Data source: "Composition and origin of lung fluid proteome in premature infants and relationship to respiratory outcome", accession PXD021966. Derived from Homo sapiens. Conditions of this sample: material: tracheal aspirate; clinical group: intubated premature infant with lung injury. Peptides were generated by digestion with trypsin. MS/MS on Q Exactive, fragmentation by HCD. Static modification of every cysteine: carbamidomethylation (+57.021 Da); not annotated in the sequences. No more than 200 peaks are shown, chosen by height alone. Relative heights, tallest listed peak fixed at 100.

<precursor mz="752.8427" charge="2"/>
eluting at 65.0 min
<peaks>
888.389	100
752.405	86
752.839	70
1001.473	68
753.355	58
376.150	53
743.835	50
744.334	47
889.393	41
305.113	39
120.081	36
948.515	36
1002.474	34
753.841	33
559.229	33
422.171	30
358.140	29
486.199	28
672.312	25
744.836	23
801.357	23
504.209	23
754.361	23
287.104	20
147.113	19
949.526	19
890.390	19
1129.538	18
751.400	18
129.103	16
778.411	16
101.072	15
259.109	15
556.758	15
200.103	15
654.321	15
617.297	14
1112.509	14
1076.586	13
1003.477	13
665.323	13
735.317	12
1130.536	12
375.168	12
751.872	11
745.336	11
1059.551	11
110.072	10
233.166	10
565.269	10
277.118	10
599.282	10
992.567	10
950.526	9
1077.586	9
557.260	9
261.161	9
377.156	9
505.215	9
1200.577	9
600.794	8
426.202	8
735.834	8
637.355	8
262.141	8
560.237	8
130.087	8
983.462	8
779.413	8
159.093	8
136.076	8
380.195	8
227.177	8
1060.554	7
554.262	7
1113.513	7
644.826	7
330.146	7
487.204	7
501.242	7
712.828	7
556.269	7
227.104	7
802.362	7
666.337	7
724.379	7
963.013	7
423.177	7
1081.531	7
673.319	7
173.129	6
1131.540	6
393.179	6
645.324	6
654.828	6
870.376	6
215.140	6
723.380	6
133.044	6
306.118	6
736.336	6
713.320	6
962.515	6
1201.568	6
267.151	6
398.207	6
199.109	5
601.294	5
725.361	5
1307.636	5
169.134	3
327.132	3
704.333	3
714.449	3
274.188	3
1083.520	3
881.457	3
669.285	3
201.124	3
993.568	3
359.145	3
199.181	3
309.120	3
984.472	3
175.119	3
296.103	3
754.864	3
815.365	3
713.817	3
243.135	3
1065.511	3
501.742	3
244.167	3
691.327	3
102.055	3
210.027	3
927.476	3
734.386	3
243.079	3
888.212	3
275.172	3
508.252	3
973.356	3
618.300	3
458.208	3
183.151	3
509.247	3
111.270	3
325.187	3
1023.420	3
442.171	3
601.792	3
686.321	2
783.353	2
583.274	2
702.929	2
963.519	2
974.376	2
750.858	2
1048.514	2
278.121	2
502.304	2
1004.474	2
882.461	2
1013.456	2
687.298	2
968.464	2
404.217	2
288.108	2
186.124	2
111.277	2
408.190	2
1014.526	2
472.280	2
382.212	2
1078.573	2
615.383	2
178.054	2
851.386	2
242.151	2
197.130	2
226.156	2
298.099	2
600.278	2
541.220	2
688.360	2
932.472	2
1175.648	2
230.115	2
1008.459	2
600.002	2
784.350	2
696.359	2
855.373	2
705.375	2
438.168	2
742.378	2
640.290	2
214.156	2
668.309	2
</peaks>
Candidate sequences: unknown